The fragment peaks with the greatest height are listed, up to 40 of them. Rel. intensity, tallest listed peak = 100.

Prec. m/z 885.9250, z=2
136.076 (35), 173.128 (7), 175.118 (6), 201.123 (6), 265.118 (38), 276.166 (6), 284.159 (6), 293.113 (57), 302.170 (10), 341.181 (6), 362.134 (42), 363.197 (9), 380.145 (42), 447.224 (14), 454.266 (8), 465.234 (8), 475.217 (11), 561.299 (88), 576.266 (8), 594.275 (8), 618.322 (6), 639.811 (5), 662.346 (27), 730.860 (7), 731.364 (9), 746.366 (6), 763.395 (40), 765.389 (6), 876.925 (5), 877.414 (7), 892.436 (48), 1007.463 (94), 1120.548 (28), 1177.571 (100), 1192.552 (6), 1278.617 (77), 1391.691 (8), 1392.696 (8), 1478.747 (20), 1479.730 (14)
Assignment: YESLTGLDETTPTSTR (99%)
Modified residues: none
Precursor error: +2.0 ppm
Explained intensity: 92%
Protein's organism: Homo sapiens
Precursor neutral mass: 1769.835 Da
Stretches of unproven order: Y1-E2, P12-T13
Explained peaks:
y(1) +R: 175.118
y(2) +T: 276.166
y(3) +S: 363.197
y(5) +PT: 561.299
y(6) +T: 662.346
y(7) +T: 763.395
y(8) +E: 892.436
y(9) +D: 1007.463
y(10) +L: 1120.548
y(11) +G: 1177.571
y(12) +T: 1278.617
y(12)^2: 639.811
y(13) +L: 1391.691
b(2) +YE: 293.113
b(3) +S: 380.145
b(5) +LT: 594.275
y(4)-NH3: 447.224
y(14)-H2O^2: 730.860
b(3)-H2O: 362.134
b(4)-H2O: 475.217
b(5)-H2O: 576.266
b(7)-H2O: 746.366
a(2): 265.118
precursor-H2O^2: 876.925
precursor-NH3^2: 877.414
int. SL-CO: 173.128
int. SL: 201.123
int. SLT-H2O: 284.159
int. SLT: 302.170
Imm-Y: 136.076
y(14)-H2O^2+i: 731.364
y(13)+i: 1392.696

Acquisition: Species: Homo sapiens. Fragmentation technique: HCD.